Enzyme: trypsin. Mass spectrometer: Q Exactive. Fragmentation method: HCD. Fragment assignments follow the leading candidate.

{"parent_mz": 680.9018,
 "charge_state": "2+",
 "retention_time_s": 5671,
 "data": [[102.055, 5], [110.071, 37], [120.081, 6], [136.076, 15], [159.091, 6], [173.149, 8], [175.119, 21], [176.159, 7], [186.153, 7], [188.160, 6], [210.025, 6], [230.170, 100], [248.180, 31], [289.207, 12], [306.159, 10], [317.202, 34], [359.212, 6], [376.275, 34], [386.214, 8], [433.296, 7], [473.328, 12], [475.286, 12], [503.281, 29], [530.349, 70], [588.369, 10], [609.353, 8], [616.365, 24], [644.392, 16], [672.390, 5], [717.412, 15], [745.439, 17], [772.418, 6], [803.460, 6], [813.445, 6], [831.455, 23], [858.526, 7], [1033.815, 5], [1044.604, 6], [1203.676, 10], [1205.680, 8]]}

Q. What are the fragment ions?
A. {"y(1)": 376.275, "y(2)": 433.296, "y(3)": 530.349, "y(4)": 644.392, "y(5)": 745.439, "y(6)": 858.526, "y(7)": 1044.604, "b(1)": 317.202, "b(2)": 503.281, "b(3)": 616.365, "b(4)": 717.412, "b(5)": 831.455, "b(5)-H2O": 813.445, "a(1)": 289.207, "a(2)": 475.286, "a(3)": 588.369, "a(5)": 803.460, "prec-NH3^2": 672.390, "immonium W": 159.091, "cleaved tag": 230.170}

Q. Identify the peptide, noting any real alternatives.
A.
- (tmt)-SWLTNPGK(tmt) (99%)

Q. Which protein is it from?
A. E3 ubiquitin-protein ligase RNF213 (Rnf213, E9Q555), residues 3323 to 3330.